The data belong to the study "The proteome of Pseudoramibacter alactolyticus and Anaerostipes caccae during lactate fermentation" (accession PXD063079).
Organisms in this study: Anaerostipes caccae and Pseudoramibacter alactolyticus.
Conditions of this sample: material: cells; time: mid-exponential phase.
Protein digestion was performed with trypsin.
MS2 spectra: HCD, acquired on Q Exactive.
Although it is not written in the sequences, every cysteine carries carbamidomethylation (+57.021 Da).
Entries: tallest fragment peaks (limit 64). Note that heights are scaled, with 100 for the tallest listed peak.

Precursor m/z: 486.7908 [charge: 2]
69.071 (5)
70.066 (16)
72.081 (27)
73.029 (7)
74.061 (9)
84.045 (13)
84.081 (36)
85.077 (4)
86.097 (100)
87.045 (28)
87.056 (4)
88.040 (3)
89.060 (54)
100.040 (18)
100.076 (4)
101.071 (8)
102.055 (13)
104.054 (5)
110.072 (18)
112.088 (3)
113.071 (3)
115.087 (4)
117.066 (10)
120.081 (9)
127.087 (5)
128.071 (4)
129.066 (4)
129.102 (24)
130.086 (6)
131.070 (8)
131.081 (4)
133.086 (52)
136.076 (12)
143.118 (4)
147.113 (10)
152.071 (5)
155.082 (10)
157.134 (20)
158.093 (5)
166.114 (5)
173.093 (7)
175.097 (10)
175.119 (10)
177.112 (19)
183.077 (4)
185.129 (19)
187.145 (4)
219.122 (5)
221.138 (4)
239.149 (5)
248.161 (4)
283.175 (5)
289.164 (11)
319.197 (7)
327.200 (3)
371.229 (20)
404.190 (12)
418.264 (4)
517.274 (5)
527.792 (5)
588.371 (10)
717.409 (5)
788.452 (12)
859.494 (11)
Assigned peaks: immonium V 72.081 | immonium T 74.061 | immonium E-H2O 84.045 | immonium K-NH3 84.081 | immonium L/I 86.097 | immonium E 102.055 | y1-H2O 129.102 | y1-NH3 130.086 | y1 147.113 | a2 157.134 | b2 185.129 | y2 248.161 | y3 319.197 | y4 418.264 | y6 588.371 | y7 717.409 | y8 788.452 | y9 859.494
Shortlist:
- IAAEGLVATK (firm, 99%)
Mods: none
Formula: C43H77N11O14
Mass error: +2.0 ppm
Matched intensity: 42%
Bond coverage: 8 of 9
From protein: Elongation factor Ts (tsf, B0MDL8)
Protein positions: 55-64
Neutral mass: 971.567 Da
Order taken from the database: G5-L6